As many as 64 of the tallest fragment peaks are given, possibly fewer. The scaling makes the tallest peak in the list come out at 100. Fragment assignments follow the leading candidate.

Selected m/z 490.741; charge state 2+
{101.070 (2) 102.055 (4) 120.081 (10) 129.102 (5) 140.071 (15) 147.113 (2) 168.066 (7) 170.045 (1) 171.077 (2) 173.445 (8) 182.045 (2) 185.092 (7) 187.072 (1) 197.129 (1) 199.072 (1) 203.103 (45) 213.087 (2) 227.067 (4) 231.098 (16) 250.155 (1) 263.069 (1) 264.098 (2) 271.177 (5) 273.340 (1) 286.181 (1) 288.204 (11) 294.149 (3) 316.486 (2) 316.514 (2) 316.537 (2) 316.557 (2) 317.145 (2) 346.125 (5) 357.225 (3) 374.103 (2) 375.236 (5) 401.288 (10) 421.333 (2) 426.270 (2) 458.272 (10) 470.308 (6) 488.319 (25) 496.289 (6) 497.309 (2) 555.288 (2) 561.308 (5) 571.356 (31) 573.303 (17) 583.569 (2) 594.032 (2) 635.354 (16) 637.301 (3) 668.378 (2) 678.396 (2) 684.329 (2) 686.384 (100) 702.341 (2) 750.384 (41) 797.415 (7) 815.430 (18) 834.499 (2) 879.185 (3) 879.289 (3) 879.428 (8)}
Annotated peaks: 288.20 (y2 +RI) | 401.29 (y3 +I) | 488.32 (y4 +S) | 635.35 (y5 +M[+15.9949]) | 750.38 (y6 +D) | 879.43 (y7 +E) | 231.10 (b2 +TE) | 346.13 (b3 +D) | 271.18 (y2-NH3) | 470.31 (y4-H2O) | 571.36 (y5-CH4SO) | 686.38 (y6-CH4SO) | 815.43 (y7-CH4SO) | 213.09 (b2-H2O) | 203.10 (a2) | 357.23 (internal SIR) | 102.06 (imm. E)
Assignment: TEDM[+15.9949]SIRI
Conf.: near certain, 99%
Monoisotopic mass: 979.4644 Da | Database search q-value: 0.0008 | Taxon: Homo sapiens | Observed mass: 979.467 Da | Order not shown by the fragments: R7-I8

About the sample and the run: The sample material stems from Homo sapiens. The experiment did not involve protease digestion of the sample. Spectra were acquired on Orbitrap Fusion.